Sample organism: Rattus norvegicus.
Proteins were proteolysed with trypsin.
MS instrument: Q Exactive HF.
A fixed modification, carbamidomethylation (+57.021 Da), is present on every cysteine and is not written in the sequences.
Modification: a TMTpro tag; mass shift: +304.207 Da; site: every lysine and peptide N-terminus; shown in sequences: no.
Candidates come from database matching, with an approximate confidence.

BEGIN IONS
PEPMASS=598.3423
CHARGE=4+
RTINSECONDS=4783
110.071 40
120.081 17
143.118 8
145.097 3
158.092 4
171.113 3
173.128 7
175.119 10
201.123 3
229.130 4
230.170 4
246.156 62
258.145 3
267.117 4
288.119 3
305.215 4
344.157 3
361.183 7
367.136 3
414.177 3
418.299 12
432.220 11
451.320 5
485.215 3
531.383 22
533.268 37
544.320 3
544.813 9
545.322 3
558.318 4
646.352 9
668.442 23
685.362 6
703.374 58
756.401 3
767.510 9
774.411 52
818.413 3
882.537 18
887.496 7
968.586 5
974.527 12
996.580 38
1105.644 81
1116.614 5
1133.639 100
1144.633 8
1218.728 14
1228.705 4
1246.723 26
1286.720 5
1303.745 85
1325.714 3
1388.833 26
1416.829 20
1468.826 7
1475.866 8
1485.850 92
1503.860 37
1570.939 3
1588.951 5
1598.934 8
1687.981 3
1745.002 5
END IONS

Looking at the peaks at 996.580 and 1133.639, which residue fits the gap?
Observed 137.059, residue mass 137.059, matched to histidine (H).

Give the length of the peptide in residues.
Residue count: 20.

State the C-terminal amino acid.
The residue is arginine (R).

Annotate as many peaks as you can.
175.119: y1 +R; 246.156: y2 +A; 361.183: y3 +D; 432.220: y4 +A; 533.268: y5 +T; 646.352: y6 +L; 703.374: y7 +G; 774.411: y8 +A; 887.496: y9 +I; 974.527: y10 +S; 1144.633: y12 +GI; 418.299: b1 +I; 531.383: b2 +L; 668.442: b3 +H; 767.510: b4 +V; 882.537: b5 +D; 996.580: b6 +N; 1133.639: b7 +H; 1246.723: b8 +I; 1303.745: b9 +G; 1416.829: b10 +I; 1503.860: b11 +S; 1687.981: b13 +IA; 1745.002: b14 +G; 158.092: y1-NH3; 229.130: y2-NH3; 344.157: y3-NH3; 685.362: y7-H2O; 756.401: y8-H2O; 1116.614: b7-NH3; 558.318: b7-H2O 2+; 1228.705: b8-H2O; 1286.720: b9-NH3; 1485.850: b11-H2O; 1598.934: b12-H2O; 968.586: a6; 1105.644: a7; 1218.728: a8; 1388.833: a10; 1475.866: a11; 143.118: internal IG-CO; 171.113: internal IG; 173.128: internal IS-CO; 201.123: internal IS; 258.145: internal GIS; 288.119: internal TAD; 367.136: internal DNH; 110.071: Imm-H; 305.215: intact tag

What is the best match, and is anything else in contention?
ILHVDNHIGISIAGLTADAR [almost certain, 99%]

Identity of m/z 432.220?
That peak, m/z 432.220, is y4: the last 4 residues (ADAR), charge 1+.

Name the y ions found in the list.
y1, y2, y3, y4, y5, y6, y7, y8, y9, y10 and y12.